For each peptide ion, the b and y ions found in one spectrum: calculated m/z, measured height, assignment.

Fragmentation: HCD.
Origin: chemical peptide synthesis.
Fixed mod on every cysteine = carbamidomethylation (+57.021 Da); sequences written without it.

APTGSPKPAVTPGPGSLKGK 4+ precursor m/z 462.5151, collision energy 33
m/z 147.113, Int. 1555 y1; m/z 169.097, Int. 3396 b2; m/z 197.127, Int. 544 y6+++; m/z 204.134, Int. 1686 y2; m/z 223.160, Int. 227 y4++; m/z 266.676, Int. 278 y5++; m/z 270.145, Int. 524 b3; m/z 327.166, Int. 479 b4; m/z 332.229, Int. 1198 y3; m/z 343.713, Int. 8633 y7++
m/z 368.703, Int. 632 b8++; m/z 372.224, Int. 966 y8++; m/z 403.571, Int. 1163 y13+++; m/z 414.198, Int. 766 b5; m/z 420.751, Int. 10000 y9++; m/z 445.313, Int. 643 y4; m/z 453.756, Int. 829 b10++; m/z 471.274, Int. 1947 y10++; m/z 504.280, Int. 795 b11++; m/z 532.345, Int. 1567 y5
m/z 581.317, Int. 378 b13++; m/z 589.367, Int. 4407 y6; m/z 604.854, Int. 1259 y13++; m/z 639.346, Int. 873 b7; m/z 686.420, Int. 4214 y7; m/z 743.441, Int. 4409 y8; m/z 822.459, Int. 690 b18++; m/z 839.978, Int. 343 y18++; m/z 840.494, Int. 5757 y9; m/z 906.504, Int. 371 b10
m/z 941.541, Int. 377 y10; m/z 1007.552, Int. 368 b11

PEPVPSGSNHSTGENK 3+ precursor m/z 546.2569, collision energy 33
m/z 147.113, Int. 994 y1; m/z 227.103, Int. 3794 b2; m/z 261.156, Int. 979 y2; m/z 324.155, Int. 430 b3; m/z 423.224, Int. 416 b4; m/z 515.731, Int. 605 y10++; m/z 548.267, Int. 387 y5; m/z 559.247, Int. 1167 y11++; m/z 607.773, Int. 10000 y12++; m/z 635.299, Int. 652 y6
m/z 657.308, Int. 744 y13++; m/z 705.834, Int. 555 y14++; m/z 772.358, Int. 441 y7; m/z 1030.455, Int. 433 y10

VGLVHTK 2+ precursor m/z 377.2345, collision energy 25
m/z 147.113, Int. 1515 y1; m/z 157.097, Int. 651 b2; m/z 248.160, Int. 551 y2; m/z 270.181, Int. 535 b3; m/z 299.190, Int. 825 y5++; m/z 327.700, Int. 989 y6++; m/z 385.219, Int. 1409 y3; m/z 484.288, Int. 2068 y4; m/z 506.309, Int. 191 b5; m/z 597.372, Int. 1989 y5
m/z 654.393, Int. 10000 y6

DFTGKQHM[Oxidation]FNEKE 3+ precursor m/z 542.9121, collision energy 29
m/z 148.060, Int. 1906 y1; m/z 263.103, Int. 2578 b2; m/z 276.155, Int. 1004 y2; m/z 364.150, Int. 532 b3; m/z 405.198, Int. 253 y3; m/z 407.176, Int. 187 y6++; m/z 407.696, Int. 684 b7++; m/z 421.172, Int. 53 b4; m/z 475.705, Int. 273 y7++; m/z 481.213, Int. 663 b8++
m/z 519.241, Int. 508 y4; m/z 539.735, Int. 142 y8++; m/z 554.748, Int. 99 b9++; m/z 603.782, Int. 402 y9++; m/z 611.769, Int. 396 b10++; m/z 632.293, Int. 3662 y10++; m/z 666.309, Int. 1124 y5; m/z 676.290, Int. 828 b11++; m/z 677.325, Int. 369 b6; m/z 682.817, Int. 10000 y11++
m/z 740.338, Int. 607 b12++; m/z 756.351, Int. 251 y12++; m/z 813.345, Int. 550 y6; m/z 814.384, Int. 423 b7; m/z 950.404, Int. 260 y7; m/z 961.420, Int. 104 b8; m/z 1078.462, Int. 160 y8

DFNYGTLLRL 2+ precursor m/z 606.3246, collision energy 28
m/z 132.102, Int. 184 y1; m/z 263.103, Int. 3271 b2; m/z 288.203, Int. 1470 y2; m/z 377.146, Int. 3606 b3; m/z 401.287, Int. 1438 y3; m/z 418.255, Int. 129 y7++; m/z 475.277, Int. 230 y8++; m/z 514.371, Int. 1597 y4; m/z 540.209, Int. 681 b4; m/z 540.777, Int. 104 b9++
m/z 548.811, Int. 43 y9++; m/z 597.230, Int. 85 b5; m/z 615.419, Int. 1805 y5; m/z 672.440, Int. 10000 y6; m/z 698.278, Int. 80 b6; m/z 811.362, Int. 58 b7; m/z 835.504, Int. 3965 y7; m/z 949.547, Int. 3435 y8; m/z 1080.547, Int. 78 b9

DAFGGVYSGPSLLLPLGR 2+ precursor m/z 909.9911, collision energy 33
m/z 175.119, Int. 448 y1; m/z 187.071, Int. 495 b2; m/z 232.140, Int. 627 y2; m/z 334.140, Int. 586 b3; m/z 345.224, Int. 237 y3; m/z 391.161, Int. 452 b4; m/z 442.277, Int. 10000 y4; m/z 448.183, Int. 2181 b5; m/z 483.311, Int. 75 y9++; m/z 511.821, Int. 56 y10++
m/z 547.251, Int. 1288 b6; m/z 555.361, Int. 2629 y5; m/z 636.869, Int. 76 y12++; m/z 668.445, Int. 1851 y6; m/z 710.314, Int. 356 b7; m/z 781.529, Int. 640 y7; m/z 797.346, Int. 162 b8; m/z 854.368, Int. 75 b9; m/z 868.561, Int. 294 y8; m/z 965.614, Int. 4348 y9
m/z 1022.636, Int. 6616 y10; m/z 1038.453, Int. 58 b11; m/z 1109.668, Int. 7397 y11; m/z 1272.731, Int. 8691 y12; m/z 1371.799, Int. 583 y13; m/z 1428.821, Int. 753 y14; m/z 1485.842, Int. 914 y15